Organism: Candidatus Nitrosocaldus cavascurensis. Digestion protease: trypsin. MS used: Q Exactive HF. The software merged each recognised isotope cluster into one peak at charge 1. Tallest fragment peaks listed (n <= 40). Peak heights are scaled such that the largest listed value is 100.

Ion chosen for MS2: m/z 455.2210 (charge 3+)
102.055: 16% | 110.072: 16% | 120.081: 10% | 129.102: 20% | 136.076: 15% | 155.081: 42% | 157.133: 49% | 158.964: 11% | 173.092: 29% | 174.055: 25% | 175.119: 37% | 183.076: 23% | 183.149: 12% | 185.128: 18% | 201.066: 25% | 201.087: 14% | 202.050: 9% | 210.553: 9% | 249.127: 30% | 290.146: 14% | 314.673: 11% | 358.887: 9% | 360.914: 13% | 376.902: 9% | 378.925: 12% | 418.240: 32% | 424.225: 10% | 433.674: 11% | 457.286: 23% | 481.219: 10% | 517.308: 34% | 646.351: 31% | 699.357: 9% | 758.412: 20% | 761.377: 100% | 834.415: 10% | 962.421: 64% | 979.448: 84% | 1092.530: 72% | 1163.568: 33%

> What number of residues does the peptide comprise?
11 residues long.

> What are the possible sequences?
{"EAALW[+31.9898]DEVKDR": 0.90}

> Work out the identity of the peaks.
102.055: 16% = a(1) | 110.072: 16% = unknown | 120.081: 10% = unknown | 129.102: 20% = unknown | 136.076: 15% = unknown | 155.081: 42% = unknown | 157.133: 49% = internal-AL-CO | 158.964: 11% = unknown | 173.092: 29% = a(2) | 174.055: 25% = unknown | 175.119: 37% = y(1) | 183.076: 23% = b(2)-H2O | 183.149: 12% = unknown | 185.128: 18% = internal-AL | 201.066: 25% = unknown | 201.087: 14% = b(2) | 202.050: 9% = unknown | 210.553: 9% = unknown | 249.127: 30% = unknown | 290.146: 14% = y(2) | 314.673: 11% = y(5)-H2O²⁺ | 358.887: 9% = unknown | 360.914: 13% = unknown | 376.902: 9% = unknown | 378.925: 12% = unknown | 418.240: 32% = y(3) | 424.225: 10% = unknown | 433.674: 11% = unknown | 457.286: 23% = unknown | 481.219: 10% = y(7)-H2O²⁺ | 517.308: 34% = y(4) | 646.351: 31% = y(5) | 699.357: 9% = unknown | 758.412: 20% = unknown | 761.377: 100% = y(6) | 834.415: 10% = unknown | 962.421: 64% = y(7)-NH3 | 979.448: 84% = y(7) | 1092.530: 72% = y(8) | 1163.568: 33% = y(9)